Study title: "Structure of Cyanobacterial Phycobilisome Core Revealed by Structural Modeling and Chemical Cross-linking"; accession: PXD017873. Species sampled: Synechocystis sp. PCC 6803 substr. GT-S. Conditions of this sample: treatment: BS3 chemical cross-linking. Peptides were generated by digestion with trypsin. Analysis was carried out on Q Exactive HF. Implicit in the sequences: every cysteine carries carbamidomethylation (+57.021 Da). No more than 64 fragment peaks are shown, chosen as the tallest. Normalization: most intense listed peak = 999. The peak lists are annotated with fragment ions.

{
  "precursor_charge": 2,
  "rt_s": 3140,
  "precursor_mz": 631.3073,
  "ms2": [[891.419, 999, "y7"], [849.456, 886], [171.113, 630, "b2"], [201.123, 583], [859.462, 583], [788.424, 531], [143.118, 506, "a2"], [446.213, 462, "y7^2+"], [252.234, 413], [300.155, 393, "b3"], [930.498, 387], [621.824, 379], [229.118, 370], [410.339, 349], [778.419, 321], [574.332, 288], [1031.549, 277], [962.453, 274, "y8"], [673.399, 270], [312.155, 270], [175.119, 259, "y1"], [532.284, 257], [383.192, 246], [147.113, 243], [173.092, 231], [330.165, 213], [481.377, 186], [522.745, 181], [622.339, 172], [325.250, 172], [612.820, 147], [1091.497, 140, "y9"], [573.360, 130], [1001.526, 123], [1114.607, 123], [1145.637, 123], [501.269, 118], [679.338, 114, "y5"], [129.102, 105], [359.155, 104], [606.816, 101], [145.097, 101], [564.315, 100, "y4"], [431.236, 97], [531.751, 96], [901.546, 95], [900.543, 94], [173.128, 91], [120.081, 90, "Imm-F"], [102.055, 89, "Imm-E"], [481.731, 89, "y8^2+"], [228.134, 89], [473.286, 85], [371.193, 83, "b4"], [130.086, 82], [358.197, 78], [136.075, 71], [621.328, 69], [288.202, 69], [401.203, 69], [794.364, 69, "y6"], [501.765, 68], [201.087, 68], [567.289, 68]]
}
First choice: GLEAPDDEIFR (confidence 99%)
PTMs: none
Monoisotopic mass: 1260.5986 Da
Mass error: +1.1 ppm
Protein match: ATP synthase gamma chain (atpG, P17253)
Species: Synechocystis sp.
Neutral mass: 1260.600 Da
Termini: one end was not made by the enzyme